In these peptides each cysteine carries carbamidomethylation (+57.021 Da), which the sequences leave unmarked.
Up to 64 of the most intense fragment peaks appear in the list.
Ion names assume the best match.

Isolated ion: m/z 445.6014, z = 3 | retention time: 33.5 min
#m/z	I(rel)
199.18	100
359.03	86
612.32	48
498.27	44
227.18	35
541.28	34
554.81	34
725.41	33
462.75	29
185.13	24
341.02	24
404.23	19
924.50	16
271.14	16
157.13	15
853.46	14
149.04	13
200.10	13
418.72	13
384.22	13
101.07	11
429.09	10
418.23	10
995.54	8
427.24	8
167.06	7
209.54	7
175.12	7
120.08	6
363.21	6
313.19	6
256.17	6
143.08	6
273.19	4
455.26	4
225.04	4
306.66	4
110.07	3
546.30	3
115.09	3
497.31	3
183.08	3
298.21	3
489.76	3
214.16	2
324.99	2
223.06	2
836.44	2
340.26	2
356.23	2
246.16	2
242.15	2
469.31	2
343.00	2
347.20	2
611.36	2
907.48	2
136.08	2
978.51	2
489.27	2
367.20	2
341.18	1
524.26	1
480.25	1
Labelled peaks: 175.12 [y1] | 246.16 [y2] | 347.20 [y3] | 404.23 [y4] | 541.28 [y5] | 612.32 [y6] | 306.66 [y6++] | 725.41 [y7] | 363.21 [y7++] | 853.46 [y8] | 427.24 [y8++] | 924.50 [y9] | 462.75 [y9++] | 995.54 [y10] | 498.27 [y10++] | 554.81 [y11++] | 611.36 [y12++] | 227.18 [b2] | 340.26 [b3] | 524.26 [y5-NH3] | 836.44 [y8-NH3] | 418.23 [y8-H2O++] | 418.72 [y8-NH3++] | 907.48 [y9-NH3] | 978.51 [y10-NH3] | 489.27 [y10-H2O++] | 489.76 [y10-NH3++] | 546.30 [y11-NH3++] | 199.18 [a2] | 115.09 [int AA-CO] | 143.08 [int AA] | 157.13 [int IA-CO] | 185.13 [int IA] | 200.10 [int AQ] | 214.16 [int QL-CO] | 242.15 [int QL] | 256.17 [int IAA] | 271.14 [int AAQ] | 298.21 [int IIA] | 313.19 [int AQL] | 384.22 [int IAAQ] | 101.07 [Q immonium] | 110.07 [H immonium]
Suggested sequence: LIIAAQLAHGTAR 99%
Molecular formula: C59H103N19O16; Precursor error: -0.5 ppm; Intensity explained: 76%; Bond coverage: 12 of 12; Observed mass: 1333.782 Da

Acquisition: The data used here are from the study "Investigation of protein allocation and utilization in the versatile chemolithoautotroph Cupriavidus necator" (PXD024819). The sample derives from Cupriavidus necator H16. Experimental condition: strain: H16 (DSM 428); genome: GCA_000009285.2; material: whole cells; setting: chemostat steady state; medium: minimal medium, ammonium limitation (fructose carbon source); dilution rate: 0.25 per hour. The protease used was trypsin. The instrument in this experiment was Q Exactive HF; ions were fragmented by HCD.